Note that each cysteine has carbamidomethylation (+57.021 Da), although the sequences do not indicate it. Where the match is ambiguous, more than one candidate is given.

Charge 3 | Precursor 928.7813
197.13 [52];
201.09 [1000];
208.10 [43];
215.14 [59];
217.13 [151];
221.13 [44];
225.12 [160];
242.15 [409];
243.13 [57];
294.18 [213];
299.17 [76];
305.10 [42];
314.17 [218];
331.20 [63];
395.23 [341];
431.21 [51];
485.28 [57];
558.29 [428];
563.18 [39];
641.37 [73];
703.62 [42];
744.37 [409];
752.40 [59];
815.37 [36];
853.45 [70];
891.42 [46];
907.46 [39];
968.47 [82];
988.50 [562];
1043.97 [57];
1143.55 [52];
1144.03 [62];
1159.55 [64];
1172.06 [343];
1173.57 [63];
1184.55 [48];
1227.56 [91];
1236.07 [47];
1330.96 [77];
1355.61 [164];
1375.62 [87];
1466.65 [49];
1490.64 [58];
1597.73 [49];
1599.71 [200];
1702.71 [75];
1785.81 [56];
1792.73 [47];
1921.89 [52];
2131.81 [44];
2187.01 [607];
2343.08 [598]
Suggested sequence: AELQGVTNLRPDDSEGNPFWYTFK
Chance of being right: 99%
Next best: none close
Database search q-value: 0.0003
Neutral mass: 2783.322 Da
Marked peaks: 201.09 is b2; 2187.01 is y18; 2343.08 is y20; 988.50 is y7; 558.29 is y4; 242.15 is internal LQ; 744.37 is y5; 1172.06 is y20++; 395.23 is y3; 314.17 is b3; 294.18 is y2; 225.12 is internal EL-H2O; 1227.56 is y21-NH3++; 1375.62 is y11; 299.17 is internal LQG; 1702.71 is y14; 1159.55 is y9; 215.14 is internal EL-CO; 1490.64 is y12; 485.28 is internal TNLR; 243.13 is internal EL; 1143.55 is y19++; 431.21 is internal PFW; 1236.07 is y21++; 891.42 is y6

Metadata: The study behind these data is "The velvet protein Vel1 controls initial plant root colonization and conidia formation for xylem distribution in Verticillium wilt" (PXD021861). The sample derives from Verticillium dahliae JR2. Recorded for this sample: strain: JR2; material: mycelium; medium: potato dextrose medium; time: 72 h growth; extract: GFP-Trap affinity pull-down. Protein digestion was performed with trypsin. The peptides were measured on Q Exactive HF. Fragments with a clear isotope pattern were recalculated as singly charged ions.